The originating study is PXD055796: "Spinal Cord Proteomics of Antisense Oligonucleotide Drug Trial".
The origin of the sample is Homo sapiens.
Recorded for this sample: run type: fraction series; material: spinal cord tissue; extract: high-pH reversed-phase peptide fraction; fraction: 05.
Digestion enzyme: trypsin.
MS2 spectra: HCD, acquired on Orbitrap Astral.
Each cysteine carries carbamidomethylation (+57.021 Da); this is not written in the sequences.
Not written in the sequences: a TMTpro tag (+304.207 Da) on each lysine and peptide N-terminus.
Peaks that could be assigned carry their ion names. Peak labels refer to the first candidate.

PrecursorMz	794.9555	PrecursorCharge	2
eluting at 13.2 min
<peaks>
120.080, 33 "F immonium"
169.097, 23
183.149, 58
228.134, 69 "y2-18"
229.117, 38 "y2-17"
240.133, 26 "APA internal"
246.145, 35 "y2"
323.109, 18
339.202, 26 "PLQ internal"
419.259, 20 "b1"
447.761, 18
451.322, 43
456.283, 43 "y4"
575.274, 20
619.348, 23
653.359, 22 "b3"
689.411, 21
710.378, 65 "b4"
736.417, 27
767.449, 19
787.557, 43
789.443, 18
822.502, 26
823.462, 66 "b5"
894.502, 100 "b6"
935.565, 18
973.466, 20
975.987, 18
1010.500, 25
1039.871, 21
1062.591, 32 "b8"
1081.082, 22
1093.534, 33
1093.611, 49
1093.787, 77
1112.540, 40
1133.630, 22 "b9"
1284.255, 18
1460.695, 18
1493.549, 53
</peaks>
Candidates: {"NSFGLAPAAPLQV": 0.99}
Modified residues: only the fixed ones; Chemical formula: C67[13C]7H118N16[15N]2O20; Calculated monoisotopic mass: 1587.8945 Da; Bonds covered: 8 of 12; Organism: Homo sapiens; Observed mass: 1587.896 Da; Order not shown by the fragments: S2-F3, P7-A8, P10-L11, Q12-V13